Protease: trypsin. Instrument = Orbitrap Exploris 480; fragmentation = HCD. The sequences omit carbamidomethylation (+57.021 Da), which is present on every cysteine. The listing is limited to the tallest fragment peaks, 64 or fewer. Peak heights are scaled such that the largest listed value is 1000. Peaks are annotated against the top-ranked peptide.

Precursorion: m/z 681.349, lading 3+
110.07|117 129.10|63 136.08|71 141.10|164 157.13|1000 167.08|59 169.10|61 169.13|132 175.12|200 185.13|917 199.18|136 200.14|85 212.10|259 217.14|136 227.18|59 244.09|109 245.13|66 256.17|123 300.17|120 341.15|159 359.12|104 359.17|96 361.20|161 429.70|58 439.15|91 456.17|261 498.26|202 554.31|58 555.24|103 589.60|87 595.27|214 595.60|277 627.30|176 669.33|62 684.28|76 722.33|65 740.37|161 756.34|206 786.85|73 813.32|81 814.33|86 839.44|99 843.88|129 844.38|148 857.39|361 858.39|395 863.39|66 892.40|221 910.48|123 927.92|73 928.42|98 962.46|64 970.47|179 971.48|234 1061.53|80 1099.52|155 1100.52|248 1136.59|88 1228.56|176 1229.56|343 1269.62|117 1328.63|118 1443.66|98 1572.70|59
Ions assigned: 175.12 (y(1)) | 554.31 (y(4)) | 669.33 (y(5)) | 740.37 (y(6)) | 839.44 (y(7)) | 910.48 (y(8)) | 1269.62 (y(12)) | 245.13 (b(2)) | 359.17 (b(3)) | 217.14 (a(2)) | 110.07 (imm H)
Candidates, best first:
  LMNISTIGSSQAVADELHR (90%)
Molecular formula: C85H144N26O30S | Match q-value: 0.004 | Measured neutral mass: 2041.025 Da | Order not fixed by the main ion series: L1-M2, I4-I7, G8-Q11, E16-H18
Likely interfering peptide: ALAPNEDVEELTEEHWR/3 at m/z 679.99, with 185.13 (b(2)) | 256.17 (b(3)) | 361.20 (y(2)) | 498.26 (y(3)) | 627.30 (y(4)) | 756.34 (y(5)) | 857.39 (y(6)) | 970.47 (y(7)) | 1099.52 (y(8)) | 1228.56 (y(9))